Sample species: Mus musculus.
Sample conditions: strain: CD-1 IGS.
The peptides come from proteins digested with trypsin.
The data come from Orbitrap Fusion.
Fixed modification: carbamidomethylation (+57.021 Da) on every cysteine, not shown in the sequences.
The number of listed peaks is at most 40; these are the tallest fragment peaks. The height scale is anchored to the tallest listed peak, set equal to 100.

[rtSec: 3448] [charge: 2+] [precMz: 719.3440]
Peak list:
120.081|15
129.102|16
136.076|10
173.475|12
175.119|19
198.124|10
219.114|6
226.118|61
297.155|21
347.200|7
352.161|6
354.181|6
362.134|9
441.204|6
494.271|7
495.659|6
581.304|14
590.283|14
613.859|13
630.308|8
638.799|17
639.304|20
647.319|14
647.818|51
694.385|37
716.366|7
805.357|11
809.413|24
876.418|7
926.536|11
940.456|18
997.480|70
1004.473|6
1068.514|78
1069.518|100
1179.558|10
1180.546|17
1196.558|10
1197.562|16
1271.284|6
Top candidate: GSPQAGMDLSFATR 99%
Modified residues: none
Mass error: +1.1 ppm
Matched intensity: 74%
Backbone bonds with an ion: 11 of 13
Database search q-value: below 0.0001
Protein: Beta-1-syntrophin (Sntb1, Q99L88)
Taxon: Mus musculus
Annotation: 1069.518 y10 13C | 1068.514 y10 | 997.480 y9 | 226.118 internal PQ | 694.385 y6 | 809.413 y7 | 297.155 internal PQA | 639.304 y12-NH3^2 13C | 175.119 y1 | 940.456 y8 | 638.799 y12-NH3^2 | 120.081 F immonium | 647.319 y12^2 | 581.304 y5 | 590.283 y11-NH3^2 | 198.124 internal PQ-CO | 1179.558 y11-NH3 | 1196.558 y11 | 347.200 y3 | 494.271 y4 | 219.114 internal FA | 352.161 b4-H2O | 441.204 b5